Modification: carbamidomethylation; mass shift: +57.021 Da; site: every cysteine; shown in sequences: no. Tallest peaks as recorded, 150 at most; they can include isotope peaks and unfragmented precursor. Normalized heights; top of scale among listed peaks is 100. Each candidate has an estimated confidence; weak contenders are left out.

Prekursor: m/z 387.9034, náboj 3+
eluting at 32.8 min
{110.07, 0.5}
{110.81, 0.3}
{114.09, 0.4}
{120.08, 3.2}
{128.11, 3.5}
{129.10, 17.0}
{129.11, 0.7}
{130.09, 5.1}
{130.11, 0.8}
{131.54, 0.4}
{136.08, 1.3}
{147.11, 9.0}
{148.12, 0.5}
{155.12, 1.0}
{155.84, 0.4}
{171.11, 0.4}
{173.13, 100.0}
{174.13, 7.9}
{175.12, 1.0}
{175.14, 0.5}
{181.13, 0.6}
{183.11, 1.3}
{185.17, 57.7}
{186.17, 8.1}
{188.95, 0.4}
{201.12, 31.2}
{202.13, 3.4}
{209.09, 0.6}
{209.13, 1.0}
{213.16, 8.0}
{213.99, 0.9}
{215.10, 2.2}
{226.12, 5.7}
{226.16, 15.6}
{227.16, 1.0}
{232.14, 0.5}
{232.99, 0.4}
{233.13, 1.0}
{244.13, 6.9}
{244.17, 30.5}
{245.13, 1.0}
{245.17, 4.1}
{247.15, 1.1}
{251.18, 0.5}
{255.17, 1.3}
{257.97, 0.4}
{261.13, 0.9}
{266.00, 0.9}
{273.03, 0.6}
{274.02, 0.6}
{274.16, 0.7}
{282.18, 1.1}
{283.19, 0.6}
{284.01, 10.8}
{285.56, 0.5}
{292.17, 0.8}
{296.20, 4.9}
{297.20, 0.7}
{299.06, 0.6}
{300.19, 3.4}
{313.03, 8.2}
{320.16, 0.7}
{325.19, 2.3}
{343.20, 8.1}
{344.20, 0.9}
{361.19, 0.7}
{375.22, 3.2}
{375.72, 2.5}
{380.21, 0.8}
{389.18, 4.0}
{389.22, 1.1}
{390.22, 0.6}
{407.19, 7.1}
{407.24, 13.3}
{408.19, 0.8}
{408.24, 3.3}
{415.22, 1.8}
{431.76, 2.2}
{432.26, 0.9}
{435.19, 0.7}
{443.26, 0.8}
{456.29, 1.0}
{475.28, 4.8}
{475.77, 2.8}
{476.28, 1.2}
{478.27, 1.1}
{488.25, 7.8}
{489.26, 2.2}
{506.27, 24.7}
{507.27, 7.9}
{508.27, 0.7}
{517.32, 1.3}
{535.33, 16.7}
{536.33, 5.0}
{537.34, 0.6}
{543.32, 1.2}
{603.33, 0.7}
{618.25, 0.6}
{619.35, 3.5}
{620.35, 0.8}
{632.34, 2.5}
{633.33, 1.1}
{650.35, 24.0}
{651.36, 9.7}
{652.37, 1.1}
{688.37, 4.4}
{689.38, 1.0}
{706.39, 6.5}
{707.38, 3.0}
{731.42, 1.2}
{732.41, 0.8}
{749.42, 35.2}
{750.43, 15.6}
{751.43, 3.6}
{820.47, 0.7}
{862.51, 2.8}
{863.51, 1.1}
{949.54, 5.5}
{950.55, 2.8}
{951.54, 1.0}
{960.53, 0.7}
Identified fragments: 147.11 y1 +K, 244.17 y2 +P, 535.33 y4 +KY, 650.35 y5 +D, 749.42 y6 +V, 375.22 y6++, 862.51 y7 +L, 431.76 y7++, 949.54 y8 +S, 475.28 y8++, 213.16 b2 +VI, 300.19 b3 +S, 129.10 y1-H2O, 130.09 y1-NH3, 226.16 y2-H2O, 517.32 y4-H2O, 632.34 y5-H2O, 633.33 y5-NH3, 731.42 y6-H2O, 282.18 b3-H2O, 185.17 a2, 173.13 internal IS-CO, 183.11 internal IS-H2O, 201.12 internal IS, 215.10 internal VD, 233.13 internal YP-CO, 244.13 internal DK, 261.13 internal YP, 292.17 internal KY, 343.20 internal VDK, 407.19 internal DKY, 415.22 internal SLVD, 456.29 internal LVDK, 506.27 internal VDKY, 136.08 imm. Y, 130.11 y1-H2O M+1, 148.12 y1 M+1, 174.13 internal IS-CO M+1, 175.14 internal IS-CO M+2, 186.17 a2 M+1, 202.13 internal IS M+1, 227.16 y2-H2O M+1, 245.13 internal DK M+1, 245.17 y2 M+1, 344.20 internal VDK M+1, 375.72 y6++ M+1, 432.26 y7++ M+1, 475.77 y8++ M+1, 476.28 y8++ M+2, 507.27 internal VDKY M+1, 508.27 internal VDKY M+2, 536.33 y4 M+1, 537.34 y4 M+2, 651.36 y5 M+1, 652.37 y5 M+2, 750.43 y6 M+1, 751.43 y6 M+2, 863.51 y7 M+1
Candidate sequences:
- VISLVDKYPK (secure)
Modified residues: none
Elemental formula: C55H92N12O15
Error: +6.8 ppm
Bond coverage: 7 of 9
Taxon: Homo sapiens
Order not shown by the fragments: V1-I2, K7-Y8

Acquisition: Sample organism: Homo sapiens. Fragmentation used: HCD.